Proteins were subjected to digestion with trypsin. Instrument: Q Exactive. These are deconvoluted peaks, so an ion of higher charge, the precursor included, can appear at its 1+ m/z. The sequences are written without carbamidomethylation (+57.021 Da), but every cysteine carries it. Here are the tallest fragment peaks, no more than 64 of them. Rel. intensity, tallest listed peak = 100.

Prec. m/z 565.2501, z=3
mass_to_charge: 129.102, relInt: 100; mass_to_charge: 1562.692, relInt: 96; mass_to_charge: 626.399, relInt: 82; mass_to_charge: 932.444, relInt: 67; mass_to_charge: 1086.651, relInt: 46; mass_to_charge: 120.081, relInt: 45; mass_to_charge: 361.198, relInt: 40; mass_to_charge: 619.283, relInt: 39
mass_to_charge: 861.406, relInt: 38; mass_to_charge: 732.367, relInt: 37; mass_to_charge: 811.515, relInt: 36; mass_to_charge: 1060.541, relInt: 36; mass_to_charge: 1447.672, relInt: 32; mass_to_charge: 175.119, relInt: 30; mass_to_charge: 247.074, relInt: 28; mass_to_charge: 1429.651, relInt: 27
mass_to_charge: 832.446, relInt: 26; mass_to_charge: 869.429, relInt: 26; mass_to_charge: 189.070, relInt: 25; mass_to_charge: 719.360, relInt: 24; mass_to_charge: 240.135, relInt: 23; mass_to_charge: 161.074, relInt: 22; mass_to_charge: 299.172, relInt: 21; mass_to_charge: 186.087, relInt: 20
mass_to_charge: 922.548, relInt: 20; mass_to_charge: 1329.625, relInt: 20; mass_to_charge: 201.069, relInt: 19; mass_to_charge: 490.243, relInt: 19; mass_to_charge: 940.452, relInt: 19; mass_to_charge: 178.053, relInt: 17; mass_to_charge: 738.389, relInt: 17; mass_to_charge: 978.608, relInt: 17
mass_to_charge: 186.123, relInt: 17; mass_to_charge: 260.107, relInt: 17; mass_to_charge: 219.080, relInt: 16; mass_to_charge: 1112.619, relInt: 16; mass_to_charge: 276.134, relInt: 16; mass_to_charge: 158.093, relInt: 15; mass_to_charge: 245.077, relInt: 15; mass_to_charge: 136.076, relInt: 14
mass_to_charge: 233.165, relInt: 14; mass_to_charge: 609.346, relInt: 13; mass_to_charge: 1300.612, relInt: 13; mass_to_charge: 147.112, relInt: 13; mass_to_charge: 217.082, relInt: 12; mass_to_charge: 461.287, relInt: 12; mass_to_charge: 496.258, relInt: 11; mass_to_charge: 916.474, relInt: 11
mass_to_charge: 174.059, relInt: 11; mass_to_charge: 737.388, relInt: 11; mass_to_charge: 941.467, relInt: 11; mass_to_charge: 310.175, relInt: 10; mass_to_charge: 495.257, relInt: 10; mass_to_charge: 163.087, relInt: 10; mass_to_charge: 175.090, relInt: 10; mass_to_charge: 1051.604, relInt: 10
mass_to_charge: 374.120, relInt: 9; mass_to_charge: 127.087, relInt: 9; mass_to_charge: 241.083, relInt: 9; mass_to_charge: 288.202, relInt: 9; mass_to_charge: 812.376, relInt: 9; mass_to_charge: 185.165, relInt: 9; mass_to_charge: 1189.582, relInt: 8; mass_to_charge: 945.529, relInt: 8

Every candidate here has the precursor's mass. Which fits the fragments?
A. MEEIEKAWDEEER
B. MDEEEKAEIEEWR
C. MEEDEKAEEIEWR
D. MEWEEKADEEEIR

B fits best. The b and y ions that match come to 2 for A, 12 for B, 9 for C and 5 for D.

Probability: 99%
Peak labels: {"158.093": "y1-NH3", "175.119": "y1", "219.080": "a2", "247.074": "b2", "361.198": "y2", "374.120": "int DEE", "490.243": "y3", "619.283": "y4", "732.367": "y5", "861.406": "y6", "932.444": "y7", "1060.541": "y8", "1189.582": "y9", "1300.612": "y10-H2O", "1429.651": "y11-H2O", "1447.672": "y11", "1562.692": "y12"}